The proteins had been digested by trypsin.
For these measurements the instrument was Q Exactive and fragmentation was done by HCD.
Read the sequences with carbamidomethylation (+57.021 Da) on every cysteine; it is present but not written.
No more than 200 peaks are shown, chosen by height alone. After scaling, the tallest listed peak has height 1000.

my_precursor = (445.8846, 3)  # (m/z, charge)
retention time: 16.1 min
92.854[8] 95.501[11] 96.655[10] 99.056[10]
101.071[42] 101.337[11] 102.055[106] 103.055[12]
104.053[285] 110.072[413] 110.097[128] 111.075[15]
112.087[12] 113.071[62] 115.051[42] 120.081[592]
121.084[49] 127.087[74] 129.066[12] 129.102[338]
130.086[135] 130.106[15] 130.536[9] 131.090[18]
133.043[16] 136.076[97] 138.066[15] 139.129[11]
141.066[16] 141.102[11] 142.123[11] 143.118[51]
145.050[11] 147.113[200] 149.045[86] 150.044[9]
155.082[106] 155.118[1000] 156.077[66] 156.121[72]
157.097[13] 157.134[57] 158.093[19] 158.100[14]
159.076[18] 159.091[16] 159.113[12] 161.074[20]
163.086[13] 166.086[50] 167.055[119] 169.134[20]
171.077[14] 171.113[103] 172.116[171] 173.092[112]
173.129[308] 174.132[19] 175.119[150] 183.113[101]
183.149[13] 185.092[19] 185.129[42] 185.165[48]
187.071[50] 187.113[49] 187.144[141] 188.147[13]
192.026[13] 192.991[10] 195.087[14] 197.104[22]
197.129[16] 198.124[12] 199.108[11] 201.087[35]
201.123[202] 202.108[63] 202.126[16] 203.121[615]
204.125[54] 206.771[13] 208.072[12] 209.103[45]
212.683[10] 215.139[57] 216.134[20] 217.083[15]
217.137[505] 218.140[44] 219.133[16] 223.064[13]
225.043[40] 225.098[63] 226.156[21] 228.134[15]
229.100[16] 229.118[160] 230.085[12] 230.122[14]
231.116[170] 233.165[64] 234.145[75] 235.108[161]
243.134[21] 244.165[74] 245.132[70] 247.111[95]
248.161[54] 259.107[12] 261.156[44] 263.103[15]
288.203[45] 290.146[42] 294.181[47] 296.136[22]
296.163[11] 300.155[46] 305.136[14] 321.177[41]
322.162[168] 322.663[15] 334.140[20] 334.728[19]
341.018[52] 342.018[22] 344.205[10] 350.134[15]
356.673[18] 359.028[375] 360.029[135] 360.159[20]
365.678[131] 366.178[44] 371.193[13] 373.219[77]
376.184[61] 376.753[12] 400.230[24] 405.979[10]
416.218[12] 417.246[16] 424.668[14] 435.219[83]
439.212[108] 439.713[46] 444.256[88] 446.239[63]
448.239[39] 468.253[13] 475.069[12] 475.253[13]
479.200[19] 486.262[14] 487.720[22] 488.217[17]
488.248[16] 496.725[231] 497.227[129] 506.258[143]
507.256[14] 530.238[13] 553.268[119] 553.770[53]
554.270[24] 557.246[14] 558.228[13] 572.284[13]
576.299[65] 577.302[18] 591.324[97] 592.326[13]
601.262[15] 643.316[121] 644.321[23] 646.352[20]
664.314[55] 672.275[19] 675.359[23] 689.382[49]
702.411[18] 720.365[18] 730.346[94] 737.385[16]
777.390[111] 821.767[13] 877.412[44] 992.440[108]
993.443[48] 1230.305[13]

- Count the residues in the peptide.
  A total of 12 residues.

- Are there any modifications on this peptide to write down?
  No.

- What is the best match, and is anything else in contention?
  VMIDFSHANSSK
Match confidence: almost certain, 99%

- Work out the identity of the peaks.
  y1 at 147.113, y2 at 234.145, y3 at 321.177, y4 at 435.219, y5 at 506.258, y6 at 643.316, y6^2+ at 322.162, y7 at 730.346, y7^2+ at 365.678, y8 at 877.412, y8^2+ at 439.212, y9 at 992.440, y9^2+ at 496.725, y10^2+ at 553.268, b2 at 231.116, y1-H2O at 129.102, y1-NH3 at 130.086, y2-H2O at 216.134, y5-H2O at 488.248, y7-H2O^2+ at 356.673, y9-H2O^2+ at 487.720, a2 at 203.121, internal-SHA at 296.136, internal-DFS at 350.134, internal-MID at 360.159, internal-IDF at 376.184, immonium M at 104.053, immonium H at 110.072, immonium F at 120.081, immonium H M+1 at 111.075, immonium F M+1 at 121.084, y1-H2O M+1 at 130.106, y1-NH3 M+1 at 131.090, a2 M+1 at 204.125, y6^2+ M+1 at 322.663, y7^2+ M+1 at 366.178, y8^2+ M+1 at 439.713, y9^2+ M+1 at 497.227, y5 M+1 at 507.256, y10^2+ M+1 at 553.770, y10^2+ M+2 at 554.270, y6 M+1 at 644.321, y9 M+1 at 993.443

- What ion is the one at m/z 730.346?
  The peak at m/z 730.346 belongs to y7, i.e. the last 7 residues (SHANSSK), charge 1+.

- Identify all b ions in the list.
  b2.

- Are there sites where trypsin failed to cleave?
  No, none.

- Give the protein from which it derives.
  Phospho-2-dehydro-3-deoxyheptonate aldolase (EAY46_11585, A0ABR9Z6W2), residues 261 to 272 (not unique: other genes encoding it, 1).